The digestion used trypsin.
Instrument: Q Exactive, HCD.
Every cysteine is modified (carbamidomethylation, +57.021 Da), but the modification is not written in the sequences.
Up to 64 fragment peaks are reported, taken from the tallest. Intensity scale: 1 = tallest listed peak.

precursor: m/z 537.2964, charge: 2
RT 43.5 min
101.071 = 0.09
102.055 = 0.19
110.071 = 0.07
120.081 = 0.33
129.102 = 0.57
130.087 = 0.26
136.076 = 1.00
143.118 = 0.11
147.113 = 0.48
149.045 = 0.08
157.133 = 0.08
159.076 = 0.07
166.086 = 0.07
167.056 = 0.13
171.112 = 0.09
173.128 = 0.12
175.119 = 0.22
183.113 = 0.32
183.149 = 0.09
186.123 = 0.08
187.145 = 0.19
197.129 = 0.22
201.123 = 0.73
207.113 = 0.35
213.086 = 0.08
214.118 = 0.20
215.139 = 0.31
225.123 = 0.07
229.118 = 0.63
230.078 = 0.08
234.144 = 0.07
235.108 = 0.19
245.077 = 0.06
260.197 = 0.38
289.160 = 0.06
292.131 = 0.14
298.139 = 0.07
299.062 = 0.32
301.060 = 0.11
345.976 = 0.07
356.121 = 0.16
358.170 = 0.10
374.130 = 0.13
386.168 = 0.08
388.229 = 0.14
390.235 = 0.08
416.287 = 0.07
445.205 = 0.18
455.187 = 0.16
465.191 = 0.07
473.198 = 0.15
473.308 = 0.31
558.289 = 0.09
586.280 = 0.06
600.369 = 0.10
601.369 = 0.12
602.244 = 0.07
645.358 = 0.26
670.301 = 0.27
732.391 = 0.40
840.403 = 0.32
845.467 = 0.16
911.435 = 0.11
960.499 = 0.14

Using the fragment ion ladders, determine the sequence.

A precursor at m/z 537.2964 with charge 2+ means a neutral mass of 1072.578 Da.

y series read C-terminus first; origin at water plus a proton (19.018):
y1 147.113: +128.095 = K
y2 260.197: +113.084 = L/I
y? 416.287: +156.090 = possibly R, or G + V (order not shown)
y? 473.308: +57.021 = G
y? 645.358: +172.050 = possibly D + G (order not shown)
y? 732.391: +87.033 = S
y? 845.467: +113.076 = L/I
y? 960.499: +115.032 = D
From the last y ion up to MH+: 113.09 = L/I

So far the sequence reads LDLS(172.050 Da)G(156.090 Da)LK, with masses in place of the unread parts. I and L are not distinguished.

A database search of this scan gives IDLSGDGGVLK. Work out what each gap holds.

GD accounts for the 172.050 gap (calc. 172.048).
GV accounts for the 156.090 gap (calc. 156.090).
Calculated mass 1072.576 Da; observed 1072.578 Da.

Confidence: secure
Peak identities: a2 at 201.123 | b2 at 229.118 | y1-H2O at 129.102 | y1 at 147.113 | y8 at 732.391 | y2 at 260.197 | y5 at 473.308 | y1-NH3 at 130.087 | y7 at 645.358 | internal-GGV at 214.118 | y9 at 845.467 | y10 at 960.499 | internal-GDG at 230.078 | y4 at 416.287